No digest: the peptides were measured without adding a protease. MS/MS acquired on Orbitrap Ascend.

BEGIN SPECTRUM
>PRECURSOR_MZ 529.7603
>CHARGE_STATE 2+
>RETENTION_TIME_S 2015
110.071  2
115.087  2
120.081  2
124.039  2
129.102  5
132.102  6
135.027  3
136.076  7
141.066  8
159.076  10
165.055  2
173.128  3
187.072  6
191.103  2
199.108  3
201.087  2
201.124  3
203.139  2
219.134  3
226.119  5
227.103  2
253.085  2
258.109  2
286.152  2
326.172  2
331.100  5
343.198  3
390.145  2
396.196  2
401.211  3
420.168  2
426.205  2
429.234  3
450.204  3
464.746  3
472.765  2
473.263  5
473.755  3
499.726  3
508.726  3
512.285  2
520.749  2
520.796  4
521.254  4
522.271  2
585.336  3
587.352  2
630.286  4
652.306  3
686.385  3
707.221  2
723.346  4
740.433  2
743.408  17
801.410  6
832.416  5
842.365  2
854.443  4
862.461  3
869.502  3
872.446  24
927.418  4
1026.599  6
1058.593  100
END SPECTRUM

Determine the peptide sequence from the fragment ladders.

Precursor (2+) at m/z 529.7603: neutral mass 1057.506 Da.

y series, C-terminal end first, starting from the mass of water plus a proton (19.018):
y1 132.102: +113.084 = L/I
y2 203.139: +71.037 = A
y4 429.234: +226.095 = a gap that could be E + P
y5 585.336: +156.102 = R
y6 686.385: +101.049 = T
y7 743.408: +57.023 = G
y8 872.446: +129.038 = E
End of the y ladder to MH+: 186.07 = a gap that could be W, or A + D, or E + G

b ions: N-terminus first, starting mass one proton (1.007):
b ion 187.072: +186.065 = a gap that could be W, or A + D, or E + G
b ion 630.286: +443.214 = residues not identified by this step
b ion 927.418: +297.132 = residues not identified by this step
Delta mass, final b ion to full peptide (MH+ minus water): 113.08 = L/I

Reading, N- to C-terminus: [186.065]EGTR[226.095]AL (unresolved stretches are given as masses). Read L as L or I.

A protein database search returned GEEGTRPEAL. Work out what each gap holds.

186.065 = GE (calculated 186.064)
226.095 = PE (calculated 226.095)
Whole peptide: calculated 1057.504 Da, measured 1057.506.

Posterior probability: 0.99
Peaks accounted for:
872.45: y8+
743.41: y7+
159.08: a2+
132.10: y1+
187.07: b2+
854.44: y8-H2O+
630.29: b6+
927.42: b9+
686.39: y6+
429.23: y4+
585.34: y5+
203.14: y2+